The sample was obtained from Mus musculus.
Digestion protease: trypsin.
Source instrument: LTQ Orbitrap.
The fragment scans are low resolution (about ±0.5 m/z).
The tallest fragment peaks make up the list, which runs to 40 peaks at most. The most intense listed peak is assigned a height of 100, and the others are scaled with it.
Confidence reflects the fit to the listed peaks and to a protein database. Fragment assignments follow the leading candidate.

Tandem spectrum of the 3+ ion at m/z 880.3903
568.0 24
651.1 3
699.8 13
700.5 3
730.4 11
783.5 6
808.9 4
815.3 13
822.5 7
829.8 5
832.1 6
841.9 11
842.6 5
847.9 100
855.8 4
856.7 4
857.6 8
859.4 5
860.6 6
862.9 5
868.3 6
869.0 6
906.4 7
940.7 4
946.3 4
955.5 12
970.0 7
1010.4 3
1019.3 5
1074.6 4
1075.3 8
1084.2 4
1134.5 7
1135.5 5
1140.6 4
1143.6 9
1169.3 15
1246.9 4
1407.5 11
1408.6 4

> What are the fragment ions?
730.4	y6
940.7	y8
1134.5	y10
568.0	y10^2+
699.8	y12^2+
783.5	y13^2+
1084.2	y18^2+
1140.6	y19^2+
1169.3	y20^2+
859.4	b8
1074.6	b10
651.1	y12-98^2+
1143.6	b11-98
1407.5	b13-98
1075.3	y18-18^2+ or y18-17^2+
847.9	precursor-98^3+
1135.5	y10 M+1
1408.6	b13-98 M+1

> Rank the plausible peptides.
{"SSQGLEEKSQS[Phospho]PS[Phospho]PPPLPEDLEK": "90%", "SSQGLEEKS[Phospho]QSPS[Phospho]PPPLPEDLEK": "5%"}
Same sequence; the site is what is uncertain.

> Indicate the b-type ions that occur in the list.
b8 and b10.

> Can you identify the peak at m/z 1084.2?
Identity of m/z 1084.2: y18^2+ - the last 18 residues (EEKSQSPSPPPLPEDLEK), charge 2+.